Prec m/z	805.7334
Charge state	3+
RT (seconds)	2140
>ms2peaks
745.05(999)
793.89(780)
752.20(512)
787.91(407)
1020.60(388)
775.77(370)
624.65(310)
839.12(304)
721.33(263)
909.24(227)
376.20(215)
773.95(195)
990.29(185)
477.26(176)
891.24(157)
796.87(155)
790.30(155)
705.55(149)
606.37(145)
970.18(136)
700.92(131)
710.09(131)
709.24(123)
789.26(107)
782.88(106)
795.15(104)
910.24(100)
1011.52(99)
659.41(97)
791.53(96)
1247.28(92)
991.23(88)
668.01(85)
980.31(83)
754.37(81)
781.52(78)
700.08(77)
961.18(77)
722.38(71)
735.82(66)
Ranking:
- [+229.1629]-TQTDSEVQESTATSDETK[+229.1629] [99%]
Precursor error: +3.4 ppm
Matched intensity: 54%
Bonds covered: 10 of 17
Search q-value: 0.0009
Taxon: Homo sapiens
Measured neutral mass: 2414.178 Da
Peak assignments:
  745.05 b12-H2O++
  1020.60 b17++
  624.65 b9++
  839.12 b14-H2O++
  721.33 y4
  909.24 y6
  376.20 y1
  990.29 b7
  477.26 y2
  891.24 b6
  790.30 y5-H2O
  606.37 y3
  970.18 b16++ or y16-H2O++
  709.24 b11-H2O++
  910.24 y6 iso1
  1011.52 b17-H2O++
  991.23 b7 iso1
  668.01 b10++
  980.31 y7
  961.18 b16-H2O++
  722.38 y4 iso1

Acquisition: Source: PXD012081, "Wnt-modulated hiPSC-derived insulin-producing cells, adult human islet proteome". In terms of species, the sample is from Homo sapiens. For digestion, trypsin was used. Instrument used: Orbitrap Fusion. Fragmentation used: CID. Fragment tolerance: 0.5 m/z.